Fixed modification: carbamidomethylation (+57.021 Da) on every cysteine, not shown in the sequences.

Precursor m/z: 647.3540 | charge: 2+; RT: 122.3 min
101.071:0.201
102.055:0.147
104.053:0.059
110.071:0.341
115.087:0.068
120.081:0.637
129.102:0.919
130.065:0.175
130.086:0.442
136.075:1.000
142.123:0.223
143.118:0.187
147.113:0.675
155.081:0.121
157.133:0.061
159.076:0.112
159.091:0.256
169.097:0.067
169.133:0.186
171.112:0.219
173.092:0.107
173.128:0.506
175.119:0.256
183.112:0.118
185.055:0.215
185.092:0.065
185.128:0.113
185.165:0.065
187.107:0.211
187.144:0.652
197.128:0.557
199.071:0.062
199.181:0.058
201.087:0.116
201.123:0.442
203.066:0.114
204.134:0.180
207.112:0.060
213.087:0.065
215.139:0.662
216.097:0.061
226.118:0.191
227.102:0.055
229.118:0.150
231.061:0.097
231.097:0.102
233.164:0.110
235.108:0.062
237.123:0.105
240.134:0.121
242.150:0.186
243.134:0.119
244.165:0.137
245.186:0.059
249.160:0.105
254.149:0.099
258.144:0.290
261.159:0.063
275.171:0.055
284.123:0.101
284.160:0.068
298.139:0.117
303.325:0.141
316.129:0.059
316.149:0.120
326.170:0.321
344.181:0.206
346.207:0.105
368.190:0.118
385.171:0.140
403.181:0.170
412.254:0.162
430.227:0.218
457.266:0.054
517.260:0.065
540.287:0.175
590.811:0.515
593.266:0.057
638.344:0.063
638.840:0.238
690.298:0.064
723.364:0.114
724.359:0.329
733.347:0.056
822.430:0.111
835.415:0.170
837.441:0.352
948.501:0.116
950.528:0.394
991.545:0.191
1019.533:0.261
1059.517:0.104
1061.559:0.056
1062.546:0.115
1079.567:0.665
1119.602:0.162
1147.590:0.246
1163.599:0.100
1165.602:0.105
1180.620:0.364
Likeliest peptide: LTELLNEIAQK + a sodium ion in place of a proton (+21.982 Da) (site open)
Assignment confidence: strong, 90%
Close rivals: n/a
Explained peaks:
y1: 147.113
y2: 275.171
y3: 346.207
y6: 724.359
y7: 837.441
y8: 950.528
y9: 1079.567
y9++: 540.287
y10: 1180.620
y10++: 590.811
b2: 215.139
b3: 344.181
b4: 457.266
b7: 835.415
b8: 948.501
b9: 1019.533
b10: 1147.590
y1-H2O: 129.102
y1-NH3: 130.086
y2-NH3: 258.144
y9-H2O: 1061.559
y9-NH3: 1062.546
y10-NH3: 1163.599
b2-H2O: 197.128
b3-H2O: 326.170
a2: 187.144
a9: 991.545
a10: 1119.602
p-H2O++: 638.344
p-NH3++: 638.840
int IA-CO: 157.133
int IA: 185.128
int TE-H2O: 213.087
int TE: 231.097
int EL: 243.134
immonium Q: 101.071
immonium E: 102.055

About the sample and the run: Sample conditions: organism: microbial mat metagenome (Epsilon- and Gammaproteobacteria); material: filamentous microbial biofilm; setting: shallow-water marine gas vent, about 3 m depth; extract: total protein, Laemmli buffer and urea, in-gel trypsin digest; method: label-free nanoLC-MS/MS, C18, Q Exactive HF, data-dependent acquisition. Enzyme: trypsin.